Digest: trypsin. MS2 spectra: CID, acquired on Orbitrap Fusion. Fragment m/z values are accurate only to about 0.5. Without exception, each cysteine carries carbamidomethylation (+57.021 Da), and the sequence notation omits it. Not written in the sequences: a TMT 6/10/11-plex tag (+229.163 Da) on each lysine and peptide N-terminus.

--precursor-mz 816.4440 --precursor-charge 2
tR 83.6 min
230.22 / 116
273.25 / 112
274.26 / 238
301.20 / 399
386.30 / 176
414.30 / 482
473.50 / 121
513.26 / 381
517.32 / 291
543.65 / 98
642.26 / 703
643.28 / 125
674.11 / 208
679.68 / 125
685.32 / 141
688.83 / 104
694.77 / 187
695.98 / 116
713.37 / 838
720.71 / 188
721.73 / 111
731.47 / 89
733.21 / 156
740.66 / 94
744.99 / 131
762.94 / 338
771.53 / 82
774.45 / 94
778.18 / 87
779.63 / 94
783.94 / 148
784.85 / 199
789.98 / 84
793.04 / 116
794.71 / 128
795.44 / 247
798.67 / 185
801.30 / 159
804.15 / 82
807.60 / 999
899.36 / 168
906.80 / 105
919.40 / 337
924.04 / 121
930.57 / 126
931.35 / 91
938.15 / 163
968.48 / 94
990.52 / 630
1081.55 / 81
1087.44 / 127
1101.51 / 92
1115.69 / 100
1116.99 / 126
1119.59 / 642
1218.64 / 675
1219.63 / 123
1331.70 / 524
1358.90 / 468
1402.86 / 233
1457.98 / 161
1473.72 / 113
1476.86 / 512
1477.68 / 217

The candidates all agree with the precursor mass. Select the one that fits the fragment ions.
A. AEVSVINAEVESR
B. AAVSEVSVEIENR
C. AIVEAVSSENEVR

Best fit: C

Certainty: 99%
Peak identities:
273.25  a1
274.26  y2
301.20  b1
386.30  a2
414.30  b2
513.26  b3
517.32  y4
642.26  b4
643.28  b4 iso1
713.37  b5
807.60  precursor-H2O^2
919.40  y8
990.52  y9
1101.51  y10-H2O
1115.69  b9
1119.59  y10
1218.64  y11
1219.63  y11 iso1
1331.70  y12
1358.90  b11